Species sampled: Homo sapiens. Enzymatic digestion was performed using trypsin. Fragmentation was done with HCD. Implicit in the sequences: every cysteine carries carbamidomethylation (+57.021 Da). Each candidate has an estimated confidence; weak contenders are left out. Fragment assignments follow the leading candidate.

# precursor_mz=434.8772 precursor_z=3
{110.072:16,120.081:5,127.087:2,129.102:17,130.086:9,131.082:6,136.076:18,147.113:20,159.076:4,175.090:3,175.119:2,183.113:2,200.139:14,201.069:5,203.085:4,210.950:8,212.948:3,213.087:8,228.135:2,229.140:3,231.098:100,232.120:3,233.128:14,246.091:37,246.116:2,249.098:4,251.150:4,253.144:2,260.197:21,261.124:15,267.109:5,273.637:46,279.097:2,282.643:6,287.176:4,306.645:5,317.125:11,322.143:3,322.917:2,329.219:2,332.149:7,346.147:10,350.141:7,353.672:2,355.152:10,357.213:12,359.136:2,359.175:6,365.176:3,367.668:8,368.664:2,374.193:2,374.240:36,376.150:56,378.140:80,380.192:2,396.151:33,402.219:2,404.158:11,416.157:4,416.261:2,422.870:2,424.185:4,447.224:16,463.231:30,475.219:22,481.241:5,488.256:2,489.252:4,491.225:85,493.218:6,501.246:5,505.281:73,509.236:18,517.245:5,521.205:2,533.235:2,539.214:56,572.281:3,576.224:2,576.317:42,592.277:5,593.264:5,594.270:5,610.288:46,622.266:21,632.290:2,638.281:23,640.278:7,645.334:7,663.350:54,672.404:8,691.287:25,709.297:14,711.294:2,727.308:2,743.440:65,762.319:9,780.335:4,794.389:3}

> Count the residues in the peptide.
Peptide length = 11 residues.

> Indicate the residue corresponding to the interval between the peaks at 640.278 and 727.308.
The two peaks differ by 87.030; this matches serine (S), residue mass 87.032.

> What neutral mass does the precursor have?
Evaluating 3 × (m/z − 1.00728) gives 1301.610 Da.

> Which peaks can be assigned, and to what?
a2 (231.098), b4-H2O (491.225), b3-H2O (378.140), y4 (505.281), y6 (663.350), y5 (576.317), int(MN) (246.091), y3 (374.240), b3 (396.151), y2 (260.197), b5-H2O (622.266), y1 (147.113), b4 (509.236), y1-H2O (129.102), immonium H (110.072), int(NI-CO) (200.139), b6-H2O (709.297), y3-NH3 (357.213), int(SAMN) (404.158), b6-H2O^2+ (355.152), y1-NH3 (130.086), y6-H2O (645.334), b5 (640.278), int(SA-CO) (131.082), int(MNI) (359.175), a4 (481.241), int(EH) (267.109), int(HL) (251.150), int(SA) (159.076), int(AM) (203.085), b7-H2O (780.335), int(EH-H2O) (249.098), y7 (794.389), int(AM-CO) (175.090), int(NI) (228.135), y4-NH3 (488.256), int(EHL) (380.192), y4^2+ (253.144), b4-H2O^2+ (246.116), b6 (727.308)

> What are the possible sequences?
EEHLMSAMNIK
Reliability: secure

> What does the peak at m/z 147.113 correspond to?
m/z 147.113 is due to y1, that is, the last residue (K), charge 1+.

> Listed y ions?
y1, y2, y3, y4, y5, y6 and y7.

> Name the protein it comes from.
Polyhomeotic-like protein 1 (PHC1, P78364), residues 977 to 987.